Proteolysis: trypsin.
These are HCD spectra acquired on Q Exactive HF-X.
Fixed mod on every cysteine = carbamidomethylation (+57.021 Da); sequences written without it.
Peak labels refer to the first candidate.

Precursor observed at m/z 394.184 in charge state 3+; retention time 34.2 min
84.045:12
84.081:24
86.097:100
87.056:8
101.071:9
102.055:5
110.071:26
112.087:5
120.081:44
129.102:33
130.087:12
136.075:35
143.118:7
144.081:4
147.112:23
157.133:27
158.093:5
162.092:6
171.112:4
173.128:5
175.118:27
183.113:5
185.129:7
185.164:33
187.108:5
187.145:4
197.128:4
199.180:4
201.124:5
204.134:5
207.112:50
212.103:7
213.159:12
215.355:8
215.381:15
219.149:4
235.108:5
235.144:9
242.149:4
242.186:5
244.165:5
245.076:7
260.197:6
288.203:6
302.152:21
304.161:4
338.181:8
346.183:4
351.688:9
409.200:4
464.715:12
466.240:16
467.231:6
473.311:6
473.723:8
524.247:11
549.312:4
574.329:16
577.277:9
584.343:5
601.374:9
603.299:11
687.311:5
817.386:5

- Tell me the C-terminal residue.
  Arginine (R).

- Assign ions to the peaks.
  175.118 [y1+], 338.181 [y2+], 466.240 [y3+], 603.299 [y4+], 302.152 [y4++], 351.688 [y5++], 817.386 [y6+], 409.200 [y6++], 473.723 [y7++], 235.108 [b2+], 158.093 [y1-NH3+], 464.715 [y7-H2O++], 207.112 [a2+], 84.045 [Imm-E-H2O], 101.071 [Imm-Q], 102.055 [Imm-E], 110.071 [Imm-H], 112.087 [Imm-R-NH3], 120.081 [Imm-F], 136.075 [Imm-Y]

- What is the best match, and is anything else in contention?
  SFEDVHQYR (confident, 99%)

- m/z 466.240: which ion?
  You are looking at y3+ at m/z 466.240, which corresponds to the last 3 residues (QYR), charge 1+.